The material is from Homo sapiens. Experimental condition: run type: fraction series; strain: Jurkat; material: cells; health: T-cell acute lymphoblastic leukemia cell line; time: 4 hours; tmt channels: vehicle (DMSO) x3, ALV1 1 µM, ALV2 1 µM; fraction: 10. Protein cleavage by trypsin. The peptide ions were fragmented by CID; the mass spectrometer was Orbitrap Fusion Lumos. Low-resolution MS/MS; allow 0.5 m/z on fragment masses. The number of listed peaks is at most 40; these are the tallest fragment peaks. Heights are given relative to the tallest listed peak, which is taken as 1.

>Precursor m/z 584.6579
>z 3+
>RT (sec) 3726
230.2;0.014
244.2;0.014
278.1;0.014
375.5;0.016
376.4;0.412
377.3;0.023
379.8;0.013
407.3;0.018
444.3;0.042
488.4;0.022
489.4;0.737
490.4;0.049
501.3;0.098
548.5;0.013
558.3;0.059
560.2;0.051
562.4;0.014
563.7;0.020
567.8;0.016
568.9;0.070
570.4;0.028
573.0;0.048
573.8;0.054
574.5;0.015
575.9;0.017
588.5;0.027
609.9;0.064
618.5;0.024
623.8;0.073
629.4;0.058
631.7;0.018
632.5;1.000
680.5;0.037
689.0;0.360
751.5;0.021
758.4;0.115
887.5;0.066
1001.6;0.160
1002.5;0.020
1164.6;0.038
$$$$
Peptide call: [TMT6plex]-AQEAEENYVIK[TMT6plex] [very strong]
Modifications: a TMT 6/10/11-plex tag on the N-terminus and a TMT 6/10/11-plex tag on K11
Formula: C72[13C]8H128N16[15N]2O25
Mass error: +0.7 ppm
Share of listed intensity explained: 85%
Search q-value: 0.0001
Organism: Homo sapiens
Precursor neutral mass: 1750.952 Da
Interpreted peaks: y1 376.4 | y1 isotope 377.3 | b6++ 444.3 | y2 489.4 | y2 isotope 490.4 | b7++ 501.3 | b3 558.3 | y3-H2O 570.4 | b8-H2O++ 573.8 | y3 588.5 | b4 629.4 | b9++ 632.5 | b10++ 689.0 | y4 751.5 | b5 758.4 | b6 887.5 | b7 1001.6 | b7 isotope 1002.5 | b8 1164.6